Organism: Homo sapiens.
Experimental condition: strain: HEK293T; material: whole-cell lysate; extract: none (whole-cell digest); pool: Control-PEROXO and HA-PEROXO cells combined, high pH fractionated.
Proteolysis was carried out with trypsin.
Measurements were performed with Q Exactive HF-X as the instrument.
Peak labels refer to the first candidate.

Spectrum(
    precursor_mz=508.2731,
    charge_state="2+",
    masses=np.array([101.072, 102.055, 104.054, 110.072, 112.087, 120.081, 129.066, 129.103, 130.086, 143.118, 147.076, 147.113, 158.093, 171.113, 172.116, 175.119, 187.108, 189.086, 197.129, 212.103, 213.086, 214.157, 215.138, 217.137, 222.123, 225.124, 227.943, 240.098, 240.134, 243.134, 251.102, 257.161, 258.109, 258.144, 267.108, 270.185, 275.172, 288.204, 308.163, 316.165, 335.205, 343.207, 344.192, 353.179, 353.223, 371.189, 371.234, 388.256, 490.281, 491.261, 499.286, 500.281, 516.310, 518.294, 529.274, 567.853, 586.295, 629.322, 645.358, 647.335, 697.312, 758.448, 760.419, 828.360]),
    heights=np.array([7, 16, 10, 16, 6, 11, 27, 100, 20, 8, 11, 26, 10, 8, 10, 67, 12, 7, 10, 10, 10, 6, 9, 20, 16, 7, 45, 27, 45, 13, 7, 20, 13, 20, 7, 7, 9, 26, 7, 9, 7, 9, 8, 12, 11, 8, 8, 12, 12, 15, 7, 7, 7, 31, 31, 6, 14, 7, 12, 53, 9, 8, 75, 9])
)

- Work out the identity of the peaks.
  y1 147.113
y2 275.172
y3 388.256
y4 516.310
y5 645.358
y6 758.448
b2 258.109
b3 371.189
y1-H2O 129.103
y1-NH3 130.086
y2-H2O 257.161
y2-NH3 258.144
y3-NH3 371.234
y4-NH3 499.286
b2-H2O 240.098
b3-H2O 353.179
a1 102.055
Q immonium 101.072

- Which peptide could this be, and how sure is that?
    EQLEQIQK | confident, 99%

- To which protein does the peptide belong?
  E3 ubiquitin-protein ligase COP1 (COP1, Q8NHY2), residues 277 to 284.